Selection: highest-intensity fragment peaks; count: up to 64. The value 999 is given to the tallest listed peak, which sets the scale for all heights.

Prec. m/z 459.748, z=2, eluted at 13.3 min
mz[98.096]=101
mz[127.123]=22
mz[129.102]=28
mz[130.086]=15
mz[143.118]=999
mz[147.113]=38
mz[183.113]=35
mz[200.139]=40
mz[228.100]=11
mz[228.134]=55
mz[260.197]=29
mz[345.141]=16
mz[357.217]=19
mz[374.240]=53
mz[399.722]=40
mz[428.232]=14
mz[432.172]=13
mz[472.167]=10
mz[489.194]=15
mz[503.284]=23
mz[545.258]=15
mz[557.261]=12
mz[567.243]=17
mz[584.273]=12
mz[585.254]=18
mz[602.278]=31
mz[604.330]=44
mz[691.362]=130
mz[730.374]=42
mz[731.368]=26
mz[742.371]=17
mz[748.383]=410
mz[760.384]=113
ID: (cam)-IGSTENLK
Confidence: favoured
Measured neutral mass: 917.481 Da
Fragment matches: [(129.102, "y1-H2O"), (130.086, "y1-NH3"), (143.118, "a1"), (147.113, "y1"), (200.139, "a2"), (228.134, "b2"), (260.197, "y2"), (345.141, "internal-TEN"), (357.217, "y3-NH3"), (374.240, "y3"), (432.172, "internal-STEN"), (503.284, "y4"), (545.258, "b5"), (604.330, "y5"), (691.362, "y6"), (730.374, "y7-H2O"), (748.383, "y7")]

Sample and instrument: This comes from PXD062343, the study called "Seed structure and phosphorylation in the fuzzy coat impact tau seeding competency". Sampled organism(s): Homo sapiens. Recorded for this sample: treatment: GSK3 beta kinase. Digestion enzyme: trypsin. MS/MS on Orbitrap Exploris 480, fragmentation by HCD.